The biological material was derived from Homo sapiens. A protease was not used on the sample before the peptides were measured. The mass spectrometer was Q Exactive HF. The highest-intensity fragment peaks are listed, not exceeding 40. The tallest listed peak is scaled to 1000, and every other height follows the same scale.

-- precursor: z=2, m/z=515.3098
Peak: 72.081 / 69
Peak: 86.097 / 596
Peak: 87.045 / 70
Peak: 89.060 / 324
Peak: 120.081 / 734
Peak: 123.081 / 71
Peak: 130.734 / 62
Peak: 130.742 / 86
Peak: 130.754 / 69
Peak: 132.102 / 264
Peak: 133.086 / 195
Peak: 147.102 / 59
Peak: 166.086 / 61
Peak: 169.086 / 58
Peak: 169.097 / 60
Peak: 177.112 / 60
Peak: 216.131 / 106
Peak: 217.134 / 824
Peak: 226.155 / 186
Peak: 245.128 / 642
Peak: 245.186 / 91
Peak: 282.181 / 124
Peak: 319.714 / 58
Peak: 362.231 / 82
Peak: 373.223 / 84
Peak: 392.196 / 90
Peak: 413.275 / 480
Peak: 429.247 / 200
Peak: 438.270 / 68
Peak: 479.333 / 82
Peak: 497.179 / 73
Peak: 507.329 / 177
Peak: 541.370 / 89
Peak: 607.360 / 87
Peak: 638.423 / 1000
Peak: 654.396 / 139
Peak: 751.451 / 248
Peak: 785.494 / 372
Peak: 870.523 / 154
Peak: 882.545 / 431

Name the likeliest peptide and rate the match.
1. FPFPKPALI (99%)

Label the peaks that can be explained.
86.097 (imm. L/I), 120.081 (imm. F), 132.102 (y1), 169.097 (internal PA), 217.134 (a2), 226.155 (internal PK), 245.128 (b2), 245.186 (y2), 282.181 (internal PAL), 319.714 (y6++), 373.223 (internal FPK), 392.196 (b3), 413.275 (y4), 507.329 (internal PKPAL), 541.370 (y5), 638.423 (y6), 785.494 (y7), 882.545 (y8)